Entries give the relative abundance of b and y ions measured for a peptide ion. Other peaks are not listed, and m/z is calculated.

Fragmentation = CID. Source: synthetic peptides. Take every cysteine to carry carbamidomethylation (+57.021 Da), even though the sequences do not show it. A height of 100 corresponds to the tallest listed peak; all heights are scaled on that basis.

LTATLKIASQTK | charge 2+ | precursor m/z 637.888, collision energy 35
215.139 <3> b2
248.160 <5> y2
286.176 <1> b3
324.190 <1> y6 2+
371.247 <2> b7 2+
376.219 <1> y3
387.224 <5> b4
388.237 <2> y7 2+
444.779 <2> y8 2+
450.282 <1> b9 2+
463.251 <15> y4
495.303 <8> y9 2+
500.308 <8> b5
530.822 <17> y10 2+
534.288 <18> y5
564.835 <2> b11 2+
581.346 <10> y11 2+
628.403 <100> b6
647.372 <21> y6
741.487 <10> b7
775.467 <31> y7
812.524 <12> b8
888.551 <15> y8
899.556 <2> b9
989.599 <9> y9
1027.615 <4> b10
1060.636 <13> y10
1128.662 <8> b11
1161.684 <1> y11

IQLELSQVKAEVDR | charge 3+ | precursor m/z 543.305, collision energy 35
175.119 <1> y1
195.111 <1> y3 2+
242.150 <9> b2
290.146 <1> y2
295.151 <1> y5 2+
355.234 <2> b3
359.198 <1> y6 2+
389.214 <1> y3
408.732 <1> y7 2+
472.762 <1> y8 2+
484.277 <1> b4
516.278 <2> y9 2+
518.257 <1> y4
520.311 <1> b9 2+
555.830 <1> b10 2+
572.820 <6> y10 2+
589.294 <1> y5
597.361 <1> b5
620.351 <1> b11 2+
637.341 <15> y11 2+
669.885 <1> b12 2+
684.393 <1> b6
693.883 <100> y12 2+
717.389 <1> y6
727.398 <1> b13 2+
757.912 <6> y13 2+
812.451 <1> b7
816.457 <1> y7
911.520 <1> b8
944.516 <1> y8
1031.548 <1> y9
1110.652 <1> b10

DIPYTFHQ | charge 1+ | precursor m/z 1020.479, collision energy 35
284.135 <1> y2
326.171 <1> b3
431.204 <6> y3
489.234 <1> b4
532.251 <8> y4
590.282 <1> b5
695.315 <3> y5
737.350 <3> b6
792.367 <100> y6
874.409 <38> b7
905.452 <43> y7

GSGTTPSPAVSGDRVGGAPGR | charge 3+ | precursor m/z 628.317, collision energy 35
202.082 <1> b3
229.130 <1> y5 2+
232.140 <1> y2
303.130 <1> b4
307.174 <1> y7 2+
329.193 <1> y3
385.225 <1> y8 2+
400.230 <1> y4
404.178 <5> b5
457.252 <1> y5
471.249 <1> y10 2+
501.230 <1> b6
514.273 <1> y6
514.765 <3> y11 2+
564.299 <1> y12 2+
588.262 <1> b7
599.818 <1> y13 2+
635.805 <1> b14 2+
648.344 <4> y14 2+
685.315 <1> b8
685.339 <1> b15 2+
691.860 <2> y15 2+
713.850 <1> b16 2+
740.387 <100> y16 2+
742.360 <2> b17 2+
756.352 <1> b9
769.443 <1> y8
777.879 <1> b18 2+
790.911 <19> y17 2+
826.405 <1> b19 2+
841.434 <2> y18 2+
855.421 <1> b10
869.945 <3> y19 2+
884.470 <1> y9
913.461 <1> y20 2+
941.491 <1> y10
942.453 <1> b11
999.474 <1> b12
1028.523 <1> y11
1114.501 <1> b13
1127.592 <1> y12
1295.682 <1> y14

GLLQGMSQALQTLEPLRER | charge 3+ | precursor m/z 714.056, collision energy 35
284.197 <7> b3
287.177 <1> y4 2+
304.162 <1> y2
335.703 <1> y5 2+
400.225 <3> y6 2+
412.255 <3> b4
460.263 <1> y3
469.277 <3> b5
507.291 <3> y8 2+
571.320 <5> y9 2+
573.347 <1> y4
600.317 <6> b6
627.862 <4> y10 2+
663.380 <10> y11 2+
670.399 <16> y5
687.349 <9> b7
727.410 <10> y12 2+
770.926 <15> y13 2+
799.442 <1> y6
815.408 <3> b8
836.446 <9> y14 2+
864.957 <100> y15 2+
886.445 <2> b9
919.004 <1> b17 2+
983.525 <1> b18 2+
999.529 <2> b10
1013.574 <1> y8
1042.070 <1> y18 2+
1127.588 <1> b11
1141.632 <1> y9
1228.635 <1> b12
1254.716 <1> y10
1325.754 <1> y11
1341.719 <1> b13
1453.812 <1> y12
1470.762 <1> b14
1680.899 <1> b16

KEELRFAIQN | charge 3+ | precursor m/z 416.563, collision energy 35
133.061 <12> y1
194.097 <1> b3 2+
258.145 <1> b2
261.119 <4> y2
328.690 <2> b5 2+
374.203 <2> y3
387.187 <1> b3
402.224 <5> b6 2+
437.743 <7> b7 2+
445.241 <1> y4
494.285 <33> b8 2+
500.271 <1> b4
558.314 <100> b9 2+
592.309 <1> y5
656.373 <1> b5
748.410 <1> y6
803.441 <1> b6
861.494 <1> y7
874.478 <1> b7
987.562 <1> b8
990.537 <1> y8

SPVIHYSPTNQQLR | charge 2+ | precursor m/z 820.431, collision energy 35
284.160 <7> b3
288.203 <1> y2
397.245 <5> b4
416.262 <2> y3
428.735 <1> y7 2+
441.229 <1> b8 2+
472.251 <1> y8 2+
534.303 <14> b5
544.320 <3> y4
553.783 <1> y9 2+
612.804 <1> b11 2+
622.313 <31> y10 2+
658.363 <2> y5
676.833 <1> b12 2+
678.855 <40> y11 2+
697.367 <36> b6
728.389 <10> y12 2+
733.375 <1> b13 2+
759.411 <2> y6
776.915 <6> y13 2+
784.399 <21> b7
856.464 <54> y7
881.452 <1> b8
943.496 <100> y8
982.499 <1> b9
1096.542 <2> b10
1106.559 <85> y9
1224.601 <1> b11
1243.618 <52> y10
1352.659 <1> b12
1356.702 <9> y11
1455.770 <1> y12
1465.743 <3> b13

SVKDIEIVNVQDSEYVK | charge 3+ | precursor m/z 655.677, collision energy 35
187.108 <1> b2
246.181 <5> y2
272.160 <1> b5 2+
313.163 <1> y5 2+
315.203 <3> b3
393.224 <9> b7 2+
409.245 <14> y3
430.230 <8> b4
434.706 <14> y7 2+
442.758 <28> b8 2+
484.240 <12> y8 2+
499.779 <81> b9 2+
538.287 <5> y4
541.262 <29> y9 2+
543.314 <14> b5
549.314 <82> b10 2+
590.796 <27> y10 2+
613.343 <31> b11 2+
625.319 <16> y5
647.338 <72> y11 2+
670.856 <6> b12 2+
672.356 <13> b6
714.372 <7> b13 2+
740.346 <32> y6
778.894 <7> b14 2+
785.440 <38> b7
868.405 <82> y7
884.509 <28> b8
909.960 <100> b16 2+
939.496 <1> y16 2+
967.473 <10> y8
998.552 <26> b9
1081.516 <22> y9
1097.620 <4> b10
1180.584 <1> y10

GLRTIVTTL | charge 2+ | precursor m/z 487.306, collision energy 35
171.113 <1> b2
233.150 <43> y2
327.214 <6> b3
334.197 <41> y3
371.235 <2> b7 2+
402.253 <1> y7 2+
421.758 <100> b8 2+
428.262 <2> b4
433.266 <12> y4
458.795 <2> y8 2+
541.346 <23> b5
546.350 <1> y5
640.414 <89> b6
647.397 <5> y6
741.462 <65> b7
803.499 <2> y7
842.509 <31> b8